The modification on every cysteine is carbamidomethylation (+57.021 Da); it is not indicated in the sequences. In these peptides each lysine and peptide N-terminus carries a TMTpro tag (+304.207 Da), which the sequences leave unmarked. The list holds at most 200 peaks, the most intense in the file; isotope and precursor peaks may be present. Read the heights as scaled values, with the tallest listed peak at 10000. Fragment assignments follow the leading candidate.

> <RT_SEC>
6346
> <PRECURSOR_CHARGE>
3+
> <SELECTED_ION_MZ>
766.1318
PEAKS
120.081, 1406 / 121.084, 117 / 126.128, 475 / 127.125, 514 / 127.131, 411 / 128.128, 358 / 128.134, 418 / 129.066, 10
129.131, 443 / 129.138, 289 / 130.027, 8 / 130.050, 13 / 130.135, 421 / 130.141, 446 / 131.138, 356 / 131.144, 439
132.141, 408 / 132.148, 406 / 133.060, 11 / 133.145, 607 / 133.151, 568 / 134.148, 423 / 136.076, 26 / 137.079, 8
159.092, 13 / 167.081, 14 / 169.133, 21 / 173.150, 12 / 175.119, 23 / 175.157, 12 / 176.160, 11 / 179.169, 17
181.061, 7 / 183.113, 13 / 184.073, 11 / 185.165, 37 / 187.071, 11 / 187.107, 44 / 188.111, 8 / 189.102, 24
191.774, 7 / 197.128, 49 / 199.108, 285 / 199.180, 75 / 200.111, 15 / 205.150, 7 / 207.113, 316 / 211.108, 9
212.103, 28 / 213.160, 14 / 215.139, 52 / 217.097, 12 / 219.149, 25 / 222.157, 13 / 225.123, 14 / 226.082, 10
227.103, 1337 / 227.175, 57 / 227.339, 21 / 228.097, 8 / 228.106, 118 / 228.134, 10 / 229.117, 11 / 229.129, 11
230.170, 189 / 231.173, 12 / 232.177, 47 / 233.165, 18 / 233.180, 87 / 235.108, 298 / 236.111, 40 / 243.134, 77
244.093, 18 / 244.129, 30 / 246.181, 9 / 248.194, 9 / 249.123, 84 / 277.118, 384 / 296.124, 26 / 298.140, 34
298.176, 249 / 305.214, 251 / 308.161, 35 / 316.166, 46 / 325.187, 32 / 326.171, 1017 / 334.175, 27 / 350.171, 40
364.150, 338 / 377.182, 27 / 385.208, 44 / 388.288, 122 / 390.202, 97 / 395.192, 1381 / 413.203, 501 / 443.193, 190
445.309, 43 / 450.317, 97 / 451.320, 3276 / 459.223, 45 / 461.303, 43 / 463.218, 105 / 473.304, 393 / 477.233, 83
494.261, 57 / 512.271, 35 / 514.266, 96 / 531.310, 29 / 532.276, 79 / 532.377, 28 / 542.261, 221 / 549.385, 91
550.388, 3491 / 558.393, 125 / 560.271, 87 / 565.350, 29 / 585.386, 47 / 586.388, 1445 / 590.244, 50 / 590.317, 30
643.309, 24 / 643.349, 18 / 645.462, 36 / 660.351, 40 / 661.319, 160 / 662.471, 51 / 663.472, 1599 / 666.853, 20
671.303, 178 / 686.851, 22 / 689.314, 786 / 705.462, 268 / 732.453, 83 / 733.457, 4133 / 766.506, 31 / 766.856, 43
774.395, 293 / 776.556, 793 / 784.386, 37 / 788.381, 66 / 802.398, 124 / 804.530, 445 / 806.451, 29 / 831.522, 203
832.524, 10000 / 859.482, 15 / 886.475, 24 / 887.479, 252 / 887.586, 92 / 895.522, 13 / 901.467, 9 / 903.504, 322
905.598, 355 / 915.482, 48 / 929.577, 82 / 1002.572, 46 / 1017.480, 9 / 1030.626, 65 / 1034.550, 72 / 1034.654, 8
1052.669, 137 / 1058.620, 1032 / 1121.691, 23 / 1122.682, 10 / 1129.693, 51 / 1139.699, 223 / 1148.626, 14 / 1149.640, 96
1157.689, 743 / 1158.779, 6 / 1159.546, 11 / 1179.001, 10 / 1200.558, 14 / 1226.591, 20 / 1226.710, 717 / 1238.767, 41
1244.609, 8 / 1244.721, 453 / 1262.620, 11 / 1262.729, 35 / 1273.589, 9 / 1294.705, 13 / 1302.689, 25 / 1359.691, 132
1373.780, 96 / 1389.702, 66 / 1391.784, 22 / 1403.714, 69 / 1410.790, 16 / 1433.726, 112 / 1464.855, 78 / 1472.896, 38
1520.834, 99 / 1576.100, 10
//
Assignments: 120.08 imm F | 121.08 imm F M+1 | 126.13 tag reporter | 127.13 tag reporter | 127.13 tag reporter | 128.13 tag reporter | 128.13 tag reporter | 129.13 tag reporter | 129.14 tag reporter | 130.14 tag reporter | 130.14 tag reporter | 131.14 tag reporter | 131.14 tag reporter | 132.14 tag reporter | 132.15 tag reporter | 133.15 tag reporter | 133.15 tag reporter | 134.15 tag reporter | 169.13 int(VP-CO) | 185.17 int(LV-CO) | 187.11 int(VS) | 188.11 int(VS) M+1 | 197.13 int(VP) | 199.11 int(PE-CO) | 199.18 int(LL-CO) | 200.11 int(PE-CO) M+1 | 207.11 int(SF-CO) | 211.11 int(EV-H2O) | 213.16 int(LV) | 215.14 int(EL-CO) | 217.10 int(SF-H2O) | 225.12 int(EL-H2O) | 227.10 int(PE) | 227.18 int(LL) | 229.12 int(EV) | 235.11 int(SF) | 236.11 int(SF) M+1 | 243.13 int(EL) | 249.12 int(FE-CO) | 277.12 int(FE) | 305.21 whole tag | 308.16 int(VPE-H2O) | 316.17 int(VSF-H2O) | 326.17 int(VPE) | 334.18 int(VSF) | 364.15 int(SFE) | 390.20 int(FEL) | 413.20 int(PEVS) | 445.31 a(2) | 451.32 y(1) | 463.22 int(EVSF) | 473.30 b(2) | 477.23 int(SFEL) | 532.38 y(2)-H2O | 550.39 y(2) | 558.39 a(3) | 560.27 int(PEVSF) | 586.39 b(3) | 645.46 y(3)-H2O | 663.47 y(3) | 689.31 int(PEVSFE) | 705.46 a(4) | 733.46 b(4) | 776.56 y(4) | 804.53 a(5) | 832.52 b(5) | 887.59 y(5)-H2O | 905.60 y(5) | 929.58 b(6) | 1030.63 a(7) | 1034.65 y(6)-H2O | 1052.67 y(6) | 1058.62 b(7) | 1121.69 y(7)-H2O | 1129.69 a(8) | 1139.70 y(7) | 1157.69 b(8) | 1226.71 b(9)-H2O | 1238.77 y(8) | 1244.72 b(9) | 1373.78 b(10)-H2O | 1391.78 b(10) | 1464.86 y(10) | 1520.83 b(11)
Peptide call: PALFVPEVSFELLVK [0.99]
Molecular formula: C99[13C]14H180N18[15N]4O27; Precursor error: -0.2 ppm; Protein: Dynamin-1-like protein (Dnm1l, O35303); Position in protein: 417-431; Protein's organism: Rattus norvegicus; Neutral mass: 2295.374 Da; Order taken from the database: P1-A2

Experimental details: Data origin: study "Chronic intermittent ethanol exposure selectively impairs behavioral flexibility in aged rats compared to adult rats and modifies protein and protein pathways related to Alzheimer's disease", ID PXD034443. Taxon: Rattus norvegicus. Experimental condition: material: hippocampus; time: young adult (8 weeks old at start); tmt mix: ethanol gavage and water gavage rats; fraction: 17. Digestion of the proteins employed trypsin. The mass spectrometer used for acquisition was Q Exactive HF.